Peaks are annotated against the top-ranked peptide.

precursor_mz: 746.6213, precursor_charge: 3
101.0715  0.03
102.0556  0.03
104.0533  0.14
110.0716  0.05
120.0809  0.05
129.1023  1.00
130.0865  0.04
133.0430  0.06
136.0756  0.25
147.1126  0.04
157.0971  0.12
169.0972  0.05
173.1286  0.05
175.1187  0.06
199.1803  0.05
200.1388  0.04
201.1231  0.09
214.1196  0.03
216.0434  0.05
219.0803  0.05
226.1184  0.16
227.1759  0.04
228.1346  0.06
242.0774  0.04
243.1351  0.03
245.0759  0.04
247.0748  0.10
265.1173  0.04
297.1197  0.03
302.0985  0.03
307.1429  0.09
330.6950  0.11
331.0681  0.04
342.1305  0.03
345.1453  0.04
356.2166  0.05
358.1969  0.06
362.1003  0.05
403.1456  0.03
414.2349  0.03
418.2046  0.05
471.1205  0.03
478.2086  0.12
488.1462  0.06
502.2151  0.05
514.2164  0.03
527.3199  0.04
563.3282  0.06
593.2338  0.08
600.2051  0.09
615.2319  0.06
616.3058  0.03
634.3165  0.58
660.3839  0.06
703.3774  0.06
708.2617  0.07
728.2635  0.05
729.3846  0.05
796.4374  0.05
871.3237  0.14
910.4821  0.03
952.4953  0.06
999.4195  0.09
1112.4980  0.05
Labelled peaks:
y1 +K	147.1126
y2 +C[Carbamidomethyl]	307.1429
y4 +GN	478.2086
y5 +D	593.2338
y5^2	297.1197
y6 +D	708.2617
y7 +Y	871.3237
y8 +K	999.4195
y9 +I	1112.4980
b2 +GV	157.0971
y1-NH3	130.0865
a2	129.1023
internal DM-CO	219.0803
internal EI	243.1351
internal DE	245.0759
internal DM	247.0748
internal DMD	362.1003
E immonium	102.0556
M immonium	104.0533
C(cam) immonium	133.0430
Y immonium	136.0756
Shortlist: {"GVC[Carbamidomethyl]GDM[Oxidation]DMDEIKYDDGNC[Carbamidomethyl]K": 0.50, "GVC[Carbamidomethyl]GDMDM[Oxidation]DEIKYDDGNC[Carbamidomethyl]K": 0.50}
Same sequence; the site is what is uncertain.
Measured neutral mass: 2236.842 Da

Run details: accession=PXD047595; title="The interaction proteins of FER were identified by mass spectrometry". Sample organism: Arabidopsis thaliana. Immunoprecipitation-mass spectrometry was used to identify proteins interacting with the receptor-like kinase FERONIA in Arabidopsis, using FER-GFP transgenic plants. A control pull-down was compared with FER-GFP pull-downs at 0 h and 6 h. Sample details: genotype: FER-GFP transgenic; treatment: FER-GFP pull-down. Proteins were digested with trypsin. Measured on Q Exactive Plus (HCD).